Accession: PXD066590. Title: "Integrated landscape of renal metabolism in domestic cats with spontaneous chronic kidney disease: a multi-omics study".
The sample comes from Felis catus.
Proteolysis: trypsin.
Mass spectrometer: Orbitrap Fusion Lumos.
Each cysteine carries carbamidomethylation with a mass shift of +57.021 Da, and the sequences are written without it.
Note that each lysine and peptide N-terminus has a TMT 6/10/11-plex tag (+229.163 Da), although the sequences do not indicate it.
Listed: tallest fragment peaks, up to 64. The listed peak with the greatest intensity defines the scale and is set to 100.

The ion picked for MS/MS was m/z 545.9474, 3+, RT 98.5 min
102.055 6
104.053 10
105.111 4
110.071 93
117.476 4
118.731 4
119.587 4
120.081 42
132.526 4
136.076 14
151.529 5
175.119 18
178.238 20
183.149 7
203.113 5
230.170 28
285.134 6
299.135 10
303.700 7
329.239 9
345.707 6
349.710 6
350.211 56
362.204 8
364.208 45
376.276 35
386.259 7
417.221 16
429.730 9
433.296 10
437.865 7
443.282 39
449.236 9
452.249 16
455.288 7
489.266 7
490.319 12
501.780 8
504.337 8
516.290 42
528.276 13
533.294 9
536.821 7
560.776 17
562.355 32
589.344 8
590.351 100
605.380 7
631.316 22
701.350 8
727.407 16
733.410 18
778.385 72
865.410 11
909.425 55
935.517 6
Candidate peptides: {"VNFHMFDVGGQR": "high, 99%"}
Modified residues: only the fixed ones; Calculated monoisotopic mass: 1634.8190 Da; Precursor error: +0.8 ppm; Cleavages seen: 9 of 11; Species: Felis catus; Observed mass: 1634.820 Da
Labelled peaks:
* 104.053 = M immonium
* 110.071 = H immonium
* 120.081 = F immonium
* 175.119 = y(1)
* 230.170 = whole tag
* 285.134 = internal FH
* 329.239 = b(1)
* 364.208 = b(4) 2+
* 417.221 = y(4)
* 429.730 = b(5) 2+
* 443.282 = b(2)
* 516.290 = y(5)
* 560.776 = b(7) 2+
* 562.355 = a(3)
* 590.351 = b(3)
* 631.316 = y(6)
* 727.407 = b(4)
* 778.385 = y(7)
* 909.425 = y(8)